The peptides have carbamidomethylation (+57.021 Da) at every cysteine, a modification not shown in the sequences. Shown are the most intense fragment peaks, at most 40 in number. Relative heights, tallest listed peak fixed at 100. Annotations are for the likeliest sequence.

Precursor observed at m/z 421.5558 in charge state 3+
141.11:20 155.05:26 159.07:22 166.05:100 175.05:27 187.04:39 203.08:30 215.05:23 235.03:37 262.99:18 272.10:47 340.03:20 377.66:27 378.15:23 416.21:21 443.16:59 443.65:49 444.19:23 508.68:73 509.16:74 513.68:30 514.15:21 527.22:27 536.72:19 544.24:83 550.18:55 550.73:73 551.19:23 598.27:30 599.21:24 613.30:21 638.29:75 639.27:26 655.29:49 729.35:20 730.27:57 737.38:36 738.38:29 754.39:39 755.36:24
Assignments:
175.05  y1 +R
272.10  y2 +P
598.27  y5 +GLR
655.29  y6 +G
754.39  y7 +V
377.66  y7++
443.16  y8++ +M
508.68  y9++ +M
509.16  b4
755.36  y7 iso1
Rank 1: VM[+15.9949]MMVGGLRPR
Certainty: 95%
Other candidates: none
Modified residues: oxidation on M2 | Formula: C52H95N17O13S3 | Precursor mass error: -0.1 ppm | Bond coverage: 7 of 10 | Source protein: Nitrogenase protein alpha chain (nifD, O84929) | Residues: 353-363 | Protein's organism: Trichodesmium erythraeum | Measured neutral mass: 1261.646 Da

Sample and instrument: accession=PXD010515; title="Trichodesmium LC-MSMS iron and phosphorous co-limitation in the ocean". The sample comes from Trichodesmium erythraeum IMS101. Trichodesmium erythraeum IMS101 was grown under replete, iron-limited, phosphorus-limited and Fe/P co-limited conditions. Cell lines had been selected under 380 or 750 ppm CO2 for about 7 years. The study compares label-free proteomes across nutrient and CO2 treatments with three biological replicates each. Recorded for this sample: strain: IMS101. Digestion of the proteins employed trypsin. Instrument | Orbitrap Fusion. Fragments were measured at unit resolution, so match them within 0.5 m/z.